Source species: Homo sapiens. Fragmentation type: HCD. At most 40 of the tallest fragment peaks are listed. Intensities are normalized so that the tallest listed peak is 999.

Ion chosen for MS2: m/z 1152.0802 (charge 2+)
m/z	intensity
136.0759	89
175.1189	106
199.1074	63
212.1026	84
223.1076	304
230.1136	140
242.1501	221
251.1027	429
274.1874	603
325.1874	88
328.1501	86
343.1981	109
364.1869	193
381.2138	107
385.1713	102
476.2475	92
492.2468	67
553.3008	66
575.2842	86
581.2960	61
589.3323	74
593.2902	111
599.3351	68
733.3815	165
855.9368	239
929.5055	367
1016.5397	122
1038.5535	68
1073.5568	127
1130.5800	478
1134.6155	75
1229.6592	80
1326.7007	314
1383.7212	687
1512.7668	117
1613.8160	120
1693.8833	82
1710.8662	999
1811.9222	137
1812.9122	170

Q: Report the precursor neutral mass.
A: 2302.146 Da = 2 × (m/z − 1.00728).

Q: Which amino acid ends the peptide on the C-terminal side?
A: R (arginine).

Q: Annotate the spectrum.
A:
175.1189  y(1)
274.1874  y(2)
476.2475  y(4)
589.3323  y(5)
733.3815  y(7)
929.5055  y(9)
1016.5397  y(10)
1073.5568  y(11)
1130.5800  y(12)
1229.6592  y(13)
1326.7007  y(14)
1383.7212  y(15)
1512.7668  y(16)
1613.8160  y(17)
1710.8662  y(18)
855.9368  y(18)^2
1811.9222  y(19)
251.1027  b(2)
364.1869  b(3)
492.2468  b(4)
593.2902  b(5)
575.2842  b(5)-H2O
223.1076  a(2)
199.1074  int(TP)
212.1026  int(QT-H2O)
230.1136  int(QT)
242.1501  int(LQ)
325.1874  int(LQT-H2O)
328.1501  int(PTE)
343.1981  int(LQT)
385.1713  int(PTEG)
581.2960  int(PTEGPV)
136.0759  Imm-Y
1812.9122  y(19) iso1

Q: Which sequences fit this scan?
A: SYLQTPTEGPVGGSPVGSLSDVR
Confidence in the match: 99%
Runners-up: none found

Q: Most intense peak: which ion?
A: m/z 1710.8662 = y(18); the last 18 residues (PTEGPVGGSPVGSLSDVR), charge 1+.

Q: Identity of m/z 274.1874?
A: m/z 274.1874 = y(2); the last 2 residues (VR), charge 1+.